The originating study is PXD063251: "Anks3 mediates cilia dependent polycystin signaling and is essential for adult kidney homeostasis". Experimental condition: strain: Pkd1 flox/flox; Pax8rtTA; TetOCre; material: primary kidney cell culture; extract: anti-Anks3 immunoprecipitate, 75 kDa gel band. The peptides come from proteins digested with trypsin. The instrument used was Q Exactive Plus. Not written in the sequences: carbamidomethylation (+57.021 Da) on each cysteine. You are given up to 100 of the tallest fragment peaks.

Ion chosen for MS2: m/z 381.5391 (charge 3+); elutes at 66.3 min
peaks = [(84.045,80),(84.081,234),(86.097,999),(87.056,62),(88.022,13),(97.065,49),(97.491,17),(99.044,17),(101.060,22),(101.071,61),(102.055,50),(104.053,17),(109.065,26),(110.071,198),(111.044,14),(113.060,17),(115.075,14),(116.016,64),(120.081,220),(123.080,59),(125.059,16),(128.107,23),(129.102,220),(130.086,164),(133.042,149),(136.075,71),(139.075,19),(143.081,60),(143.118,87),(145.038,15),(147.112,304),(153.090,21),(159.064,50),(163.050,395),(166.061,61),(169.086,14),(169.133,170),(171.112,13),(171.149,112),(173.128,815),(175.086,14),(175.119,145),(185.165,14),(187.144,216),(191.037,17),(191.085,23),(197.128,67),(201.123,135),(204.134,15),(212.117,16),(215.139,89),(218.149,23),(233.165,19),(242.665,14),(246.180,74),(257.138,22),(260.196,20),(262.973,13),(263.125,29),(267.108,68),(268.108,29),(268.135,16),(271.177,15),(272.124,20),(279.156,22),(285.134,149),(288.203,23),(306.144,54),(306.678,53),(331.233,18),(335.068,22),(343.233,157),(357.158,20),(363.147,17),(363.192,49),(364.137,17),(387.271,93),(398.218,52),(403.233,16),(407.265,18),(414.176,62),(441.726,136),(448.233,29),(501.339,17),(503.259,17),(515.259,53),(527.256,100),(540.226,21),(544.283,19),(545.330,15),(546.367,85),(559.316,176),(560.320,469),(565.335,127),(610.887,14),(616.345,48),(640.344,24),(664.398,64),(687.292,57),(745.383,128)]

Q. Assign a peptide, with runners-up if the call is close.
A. LFHELCPVK
Confidence: confident

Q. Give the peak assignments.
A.
84.045,immonium E-H2O
84.081,immonium K-NH3
86.097,immonium L/I
102.055,immonium E
110.071,immonium H
120.081,immonium F
129.102,y1-H2O
130.086,y1-NH3
133.042,immonium C(cam)
147.112,y1
233.165,a2
246.180,y2
343.233,y3
357.158,CPV internal
398.218,b3
414.176,FHE internal
441.726,y7²⁺
503.259,y4
515.259,y8²⁺
527.256,b4
616.345,y5
640.344,b5
745.383,y6

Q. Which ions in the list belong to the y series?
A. y1, y2, y3, y4, y5, y6, y7 and y8.

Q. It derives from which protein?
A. DnaJ homolog subfamily C member 16 (Dnajc16, Q80TN4), residues 368 to 376.

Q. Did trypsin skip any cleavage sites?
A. Zero.